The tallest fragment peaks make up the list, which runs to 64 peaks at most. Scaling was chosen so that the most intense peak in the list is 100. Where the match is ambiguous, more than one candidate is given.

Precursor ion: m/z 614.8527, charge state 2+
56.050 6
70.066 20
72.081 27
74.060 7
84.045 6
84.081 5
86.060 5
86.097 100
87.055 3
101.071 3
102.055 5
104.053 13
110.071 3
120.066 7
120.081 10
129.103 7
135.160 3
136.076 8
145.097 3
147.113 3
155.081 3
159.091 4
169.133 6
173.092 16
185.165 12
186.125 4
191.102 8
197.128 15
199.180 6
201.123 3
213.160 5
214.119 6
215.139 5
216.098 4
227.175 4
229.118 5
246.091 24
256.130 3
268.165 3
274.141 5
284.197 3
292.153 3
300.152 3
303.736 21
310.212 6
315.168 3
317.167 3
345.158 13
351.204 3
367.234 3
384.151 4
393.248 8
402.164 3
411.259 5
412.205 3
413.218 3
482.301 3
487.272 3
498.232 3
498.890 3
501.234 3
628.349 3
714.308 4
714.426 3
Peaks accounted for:
y1 +T	120.066
y2 +A	191.102
y3 +T	292.153
y7	714.426
b2 +MN	246.091
b3 +V	345.158
b6 +LGL	628.349
y1-H2O	102.055
y2-H2O	173.092
y3-H2O	274.141
b5-NH3	498.232
a3	317.167
int. PV-CO	169.133
int. VL-CO	185.165
int. NV-CO	186.125
int. PV	197.128
int. VL	213.160
int. NV	214.119
int. IT	215.139
int. GLP	268.165
int. LGL	284.197
int. LPV	310.212
int. GLPV	367.234
int. PVIT	411.259
int. PVITA	482.301
Imm-P	70.066
Imm-V	72.081
Imm-T	74.060
Imm-L/I	86.097
Imm-N	87.055
Imm-M	104.053
Putative peptide: MNVLGLPVITAT (prob. 99%)
Modifications: none
Elemental formula: C55H97N13O16S
Backbone bonds with an ion: 7 of 11
Protein: Pyruvate kinase (FTRO_0020520, A0A3F3GXP2)
Position in protein: 268-279
Protein's organism: Fructobacillus tropaeoli
Neutral mass: 1227.691 Da
Peptide ends: one end was not made by the enzyme
Order not shown by the fragments: M1-N2, L4-G5, P7-I9

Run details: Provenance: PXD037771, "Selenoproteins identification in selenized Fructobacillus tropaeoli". Sample: Fructobacillus tropaeoli. Sample conditions: strain: CRL 2034; material: cell-free extract; medium: MRSf; time: 24 h growth; extract: size-exclusion chromatography selenium peak fraction, trypsin digest. The proteins had been digested by trypsin. Peptides were fragmented with HCD and the spectra were recorded on Q Exactive HF.